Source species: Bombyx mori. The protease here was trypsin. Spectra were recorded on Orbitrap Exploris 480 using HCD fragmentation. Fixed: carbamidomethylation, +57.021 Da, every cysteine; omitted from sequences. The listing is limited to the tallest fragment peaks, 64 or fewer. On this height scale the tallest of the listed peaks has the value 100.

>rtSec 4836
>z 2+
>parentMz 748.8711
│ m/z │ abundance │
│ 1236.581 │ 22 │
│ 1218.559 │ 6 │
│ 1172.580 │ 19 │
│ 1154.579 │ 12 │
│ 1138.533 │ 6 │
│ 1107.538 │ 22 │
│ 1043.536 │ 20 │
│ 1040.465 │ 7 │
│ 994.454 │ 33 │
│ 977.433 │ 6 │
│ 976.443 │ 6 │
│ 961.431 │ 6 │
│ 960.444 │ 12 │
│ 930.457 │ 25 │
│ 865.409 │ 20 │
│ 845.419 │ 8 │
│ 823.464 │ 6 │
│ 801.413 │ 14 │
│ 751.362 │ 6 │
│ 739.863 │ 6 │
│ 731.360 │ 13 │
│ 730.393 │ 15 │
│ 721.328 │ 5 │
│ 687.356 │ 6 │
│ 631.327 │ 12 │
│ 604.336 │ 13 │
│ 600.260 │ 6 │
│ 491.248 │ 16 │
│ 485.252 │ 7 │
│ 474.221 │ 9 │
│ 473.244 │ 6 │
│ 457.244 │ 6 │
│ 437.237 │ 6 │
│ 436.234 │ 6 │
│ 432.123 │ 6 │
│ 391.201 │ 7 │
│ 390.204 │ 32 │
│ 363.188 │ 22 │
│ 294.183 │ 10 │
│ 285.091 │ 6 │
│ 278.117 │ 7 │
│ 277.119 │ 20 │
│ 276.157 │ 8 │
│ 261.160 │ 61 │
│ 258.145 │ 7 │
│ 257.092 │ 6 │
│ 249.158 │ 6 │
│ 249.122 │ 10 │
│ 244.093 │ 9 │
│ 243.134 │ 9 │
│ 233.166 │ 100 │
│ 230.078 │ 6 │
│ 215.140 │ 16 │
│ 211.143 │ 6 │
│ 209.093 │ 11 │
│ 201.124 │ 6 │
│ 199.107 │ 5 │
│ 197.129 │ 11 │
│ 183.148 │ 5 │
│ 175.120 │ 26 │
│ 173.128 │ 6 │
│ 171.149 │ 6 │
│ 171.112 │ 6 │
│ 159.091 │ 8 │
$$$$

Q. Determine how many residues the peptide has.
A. Peptide length = 12 residues.

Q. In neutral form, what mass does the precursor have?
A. By the relation M = (m/z − 1.00728) × 2, M is 1495.728 Da.

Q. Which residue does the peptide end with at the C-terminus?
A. Lysine (K).

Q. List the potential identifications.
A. LFEIENM(ox)LQSEK
Confidence: 99%

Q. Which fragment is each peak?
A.
  215.140 internal-EI-CO
  233.166 a2
  243.134 internal-EI
  244.093 internal-EN
  249.122 internal-FE-CO
  258.145 y2-H2O
  261.160 b2
  276.157 y2
  277.119 internal-FE
  363.188 y3
  390.204 b3
  474.221 y4-NH3
  491.248 y4
  604.336 y5
  739.863 parent-H2O 2+
  751.362 y6
  801.413 y7-CH4SO
  865.409 y7
  930.457 y8-CH4SO
  976.443 y8-H2O
  977.433 y8-NH3
  994.454 y8
  1043.536 y9-CH4SO
  1107.538 y9
  1172.580 y10-CH4SO
  1218.559 y10-H2O
  1236.581 y10

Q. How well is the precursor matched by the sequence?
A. We calculate m/z 748.8687, so the error is +3.2 ppm.